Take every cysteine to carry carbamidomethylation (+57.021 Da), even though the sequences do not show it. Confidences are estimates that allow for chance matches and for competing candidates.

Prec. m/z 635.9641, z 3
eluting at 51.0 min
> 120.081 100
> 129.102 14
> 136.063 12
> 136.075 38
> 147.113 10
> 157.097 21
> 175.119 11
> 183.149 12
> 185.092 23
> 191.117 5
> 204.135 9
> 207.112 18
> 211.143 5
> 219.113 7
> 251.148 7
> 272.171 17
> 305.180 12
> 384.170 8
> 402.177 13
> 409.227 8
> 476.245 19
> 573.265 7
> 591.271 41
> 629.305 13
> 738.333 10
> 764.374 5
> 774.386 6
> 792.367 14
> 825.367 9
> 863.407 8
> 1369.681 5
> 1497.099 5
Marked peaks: 147.113 [y(1)]; 204.135 [y(2)]; 305.180 [y(3)]; 476.245 [y(5)]; 591.271 [y(6)]; 738.333 [y(7)]; 825.367 [y(8)]; 402.177 [b(3)]; 629.305 [b(5)]; 792.367 [b(6)]; 863.407 [b(7)]; 129.102 [y(1)-H2O]; 573.265 [y(6)-H2O]; 384.170 [b(3)-H2O]; 764.374 [a(6)]; 191.117 [int(AF-CO)]; 219.113 [int(AF)]; 251.148 [int(HI)]; 120.081 [F immonium]; 136.075 [Y immonium]
Interpretation: YTHINYAFASFDGNTGK (prob. 99%)
Molecular formula: C87H120N22O27; Calculated mass: 1904.8693 Da; Cleavages seen: 11 of 16; Taxon: Planoprotostelium fungivorum

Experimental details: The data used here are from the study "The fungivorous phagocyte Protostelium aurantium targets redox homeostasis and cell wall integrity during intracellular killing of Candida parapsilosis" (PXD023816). The study covers Lodderomyces parapsilosis and Planoprotostelium fungivorum. Experimental condition: material: amoeba trophozoite cytoplasmic granules; medium: 2 mM phosphate buffer with Candida parapsilosis as food; extract: 2% acetic acid extract of membrane pellet, 10 kDa concentrated. Protease for the digest: trypsin. For these measurements the instrument was Q Exactive HF.